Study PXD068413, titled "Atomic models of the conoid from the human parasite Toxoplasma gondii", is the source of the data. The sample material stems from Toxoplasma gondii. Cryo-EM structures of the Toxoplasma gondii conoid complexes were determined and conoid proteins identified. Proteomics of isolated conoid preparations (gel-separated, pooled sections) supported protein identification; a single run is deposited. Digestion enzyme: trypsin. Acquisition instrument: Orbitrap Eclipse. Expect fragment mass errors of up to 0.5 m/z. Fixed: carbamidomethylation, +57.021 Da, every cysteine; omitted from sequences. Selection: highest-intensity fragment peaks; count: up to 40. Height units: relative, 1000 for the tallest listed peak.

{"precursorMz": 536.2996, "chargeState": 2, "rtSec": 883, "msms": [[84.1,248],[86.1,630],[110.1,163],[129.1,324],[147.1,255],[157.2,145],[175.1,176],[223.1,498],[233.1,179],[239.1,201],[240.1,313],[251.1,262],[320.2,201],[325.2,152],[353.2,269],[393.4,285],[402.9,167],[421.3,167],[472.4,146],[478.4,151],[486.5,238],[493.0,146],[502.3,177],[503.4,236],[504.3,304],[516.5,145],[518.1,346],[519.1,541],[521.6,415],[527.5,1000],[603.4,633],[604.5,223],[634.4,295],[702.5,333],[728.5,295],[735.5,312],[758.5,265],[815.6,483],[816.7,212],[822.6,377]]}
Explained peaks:
imm. L/I	86.1
y1-18	157.2
y1	175.1
b2-18	239.1
b2-17	240.1
b3-17	353.2
y8^2	472.4
y4	502.3
p-18^2	527.5
y5	603.4
y5 M+1	604.5
y6	702.5
y7	815.6
y7 M+1	816.7
Top candidate: QQLVTQQAR
Conf.: 99%
PTMs: none; Molecular formula: C44H78N16O15; Bond coverage: 6 of 8; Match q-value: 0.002; Taxon: Toxoplasma gondii; Order not fixed by the main ion series: Q6-A8